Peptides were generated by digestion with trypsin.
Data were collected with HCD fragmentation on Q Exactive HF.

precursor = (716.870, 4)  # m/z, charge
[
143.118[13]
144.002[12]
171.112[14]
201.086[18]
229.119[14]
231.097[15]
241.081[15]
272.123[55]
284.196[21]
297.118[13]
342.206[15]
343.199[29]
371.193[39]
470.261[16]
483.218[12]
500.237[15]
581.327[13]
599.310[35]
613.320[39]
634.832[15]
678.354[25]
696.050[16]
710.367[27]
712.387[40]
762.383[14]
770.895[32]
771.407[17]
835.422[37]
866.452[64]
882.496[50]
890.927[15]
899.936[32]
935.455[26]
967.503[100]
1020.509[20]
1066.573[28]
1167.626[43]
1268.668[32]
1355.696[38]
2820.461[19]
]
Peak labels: IG-CO internal at 143.118; IG internal at 171.112; AE internal at 201.086; VE internal at 229.119; b3 at 272.123; IIG internal at 284.196; VEI internal at 342.206; a4 at 343.199; b4 at 371.193; b5 at 470.261; y4 at 581.327; b6 at 599.310; y11^2 at 634.832; y12^2 at 678.354; y5 at 710.367; b7 at 712.387; y14-NH3^2 at 762.383; y14^2 at 770.895; y15^2 at 835.422; y7 at 866.452; b9 at 882.496; y16-H2O^2 at 890.927; y16^2 at 899.936; y17^2 at 935.455; y8 at 967.503; y19^2 at 1020.509; y9 at 1066.573; y10 at 1167.626; y11 at 1268.668; y12 at 1355.696
Candidates:
#1 VGDVVEIIGLAEENASTTVTGVEMFRK 0.99
Chemical formula: C124H206N32O43S | Calculated monoisotopic mass: 2863.4637 Da | Share of listed intensity explained: 84%